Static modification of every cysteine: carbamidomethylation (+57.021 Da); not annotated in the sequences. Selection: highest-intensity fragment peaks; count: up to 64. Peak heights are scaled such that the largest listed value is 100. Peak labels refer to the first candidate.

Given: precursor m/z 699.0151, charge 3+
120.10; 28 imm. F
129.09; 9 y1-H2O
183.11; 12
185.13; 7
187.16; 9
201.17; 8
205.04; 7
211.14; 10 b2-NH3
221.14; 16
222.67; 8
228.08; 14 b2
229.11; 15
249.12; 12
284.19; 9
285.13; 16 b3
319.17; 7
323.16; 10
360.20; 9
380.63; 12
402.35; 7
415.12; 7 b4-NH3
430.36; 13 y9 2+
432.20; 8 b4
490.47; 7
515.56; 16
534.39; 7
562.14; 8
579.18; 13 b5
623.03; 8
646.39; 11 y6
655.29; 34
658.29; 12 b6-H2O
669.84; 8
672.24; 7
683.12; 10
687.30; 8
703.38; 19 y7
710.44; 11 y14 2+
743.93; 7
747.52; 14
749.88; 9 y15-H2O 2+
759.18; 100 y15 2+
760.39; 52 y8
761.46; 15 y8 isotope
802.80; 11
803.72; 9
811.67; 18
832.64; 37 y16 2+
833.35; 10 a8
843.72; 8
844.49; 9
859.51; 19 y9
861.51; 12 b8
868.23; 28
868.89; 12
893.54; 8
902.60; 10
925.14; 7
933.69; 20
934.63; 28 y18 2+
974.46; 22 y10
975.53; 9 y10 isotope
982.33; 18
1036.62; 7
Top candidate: LNGM[Oxidation]FPANFLDVGGGANKEK - very strong, 99%
Mods: oxidation on M4
Theoretical neutral mass: 2094.0204 Da
Error: +1.5 ppm
Bond coverage: 11 of 19
Protein: Succinate--CoA ligase [ADP-forming] subunit beta (sucC, A0A147IW44)
Protein positions: 288-307

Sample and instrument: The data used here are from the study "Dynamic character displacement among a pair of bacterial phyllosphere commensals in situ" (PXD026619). Species listed for the study: Rhizobium sp. Leaf68 and Sphingomonas sp. Leaf257. Protein cleavage by trypsin. Instrument and fragmentation method: Orbitrap Fusion, HCD. Expect fragment mass errors of up to 0.5 m/z.